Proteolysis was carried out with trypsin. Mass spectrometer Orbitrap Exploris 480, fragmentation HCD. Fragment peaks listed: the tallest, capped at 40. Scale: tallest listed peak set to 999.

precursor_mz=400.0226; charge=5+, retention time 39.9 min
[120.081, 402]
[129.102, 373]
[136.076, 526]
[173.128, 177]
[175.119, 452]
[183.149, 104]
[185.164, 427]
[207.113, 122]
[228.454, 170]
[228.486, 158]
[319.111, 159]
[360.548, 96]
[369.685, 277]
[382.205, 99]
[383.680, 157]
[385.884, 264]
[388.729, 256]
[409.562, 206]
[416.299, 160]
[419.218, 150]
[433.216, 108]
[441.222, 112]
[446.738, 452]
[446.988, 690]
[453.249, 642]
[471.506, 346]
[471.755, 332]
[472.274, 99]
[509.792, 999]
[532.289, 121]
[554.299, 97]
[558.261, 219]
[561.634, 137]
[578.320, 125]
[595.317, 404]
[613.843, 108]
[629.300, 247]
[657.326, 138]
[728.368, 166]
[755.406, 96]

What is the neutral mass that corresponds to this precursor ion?
Computed: 1995.077 Da. Method: (m/z − 1.00728) × 5.

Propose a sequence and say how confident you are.
LVTNRGEAHLELNAFRR 99%

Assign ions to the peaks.
120.081 is immonium F | 175.119 is y1 | 185.164 is a2 | 385.884 is y9^3 | 388.729 is y6^2 | 409.562 is y10^3 | 453.249 is y7^2 | 509.792 is y8^2 | 561.634 is y14^3 | 578.320 is y9^2 | 595.317 is y15^3 | 613.843 is y10^2

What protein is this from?
Probable phospholipid-transporting ATPase IIA (ATP9A, O75110), residues 705 to 721.

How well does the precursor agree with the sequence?
The m/z calculates to 400.0225, so the error is +0.2 ppm.

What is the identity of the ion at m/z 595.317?
Peak m/z 595.317 -> y15^3: the last 15 residues (TNRGEAHLELNAFRR), charge 3+.

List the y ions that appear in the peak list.
y1, y6, y7, y8, y9, y10, y14 and y15.